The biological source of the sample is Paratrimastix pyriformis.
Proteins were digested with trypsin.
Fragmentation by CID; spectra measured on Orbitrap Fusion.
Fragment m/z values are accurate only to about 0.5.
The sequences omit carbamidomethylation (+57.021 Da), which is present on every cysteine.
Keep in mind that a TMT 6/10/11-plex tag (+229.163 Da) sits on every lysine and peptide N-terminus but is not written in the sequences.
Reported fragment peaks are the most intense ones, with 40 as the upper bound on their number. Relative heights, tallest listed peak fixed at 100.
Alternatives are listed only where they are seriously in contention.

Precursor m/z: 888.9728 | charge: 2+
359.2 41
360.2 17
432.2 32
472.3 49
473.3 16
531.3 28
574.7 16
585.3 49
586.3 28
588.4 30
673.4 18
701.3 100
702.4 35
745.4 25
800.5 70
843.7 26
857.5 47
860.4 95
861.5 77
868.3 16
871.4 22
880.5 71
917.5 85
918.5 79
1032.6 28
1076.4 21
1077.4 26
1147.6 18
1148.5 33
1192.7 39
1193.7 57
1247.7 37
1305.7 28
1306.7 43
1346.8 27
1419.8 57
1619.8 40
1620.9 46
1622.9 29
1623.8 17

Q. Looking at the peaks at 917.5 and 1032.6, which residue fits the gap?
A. The separation is 115.1, consistent with aspartate (D) at residue mass 115.0.

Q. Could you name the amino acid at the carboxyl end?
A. It is arginine (R).

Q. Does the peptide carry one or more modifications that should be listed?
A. The answer is no.

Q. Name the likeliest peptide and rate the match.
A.
1. ELLCDSEAVVSVAR - 99%

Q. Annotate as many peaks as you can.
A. y4 at 432.2 | y5 at 531.3 | y7 at 701.3 | y9 at 917.5 | y10 at 1032.6 | y11 at 1192.7 | y12 at 1305.7 | b1 at 359.2 | b2 at 472.3 | b3 at 585.3 | b4 at 745.4 | b5 at 860.4 | b7 at 1076.4 | b8 at 1147.6 | b2 M+1 at 473.3 | y7 M+1 at 702.4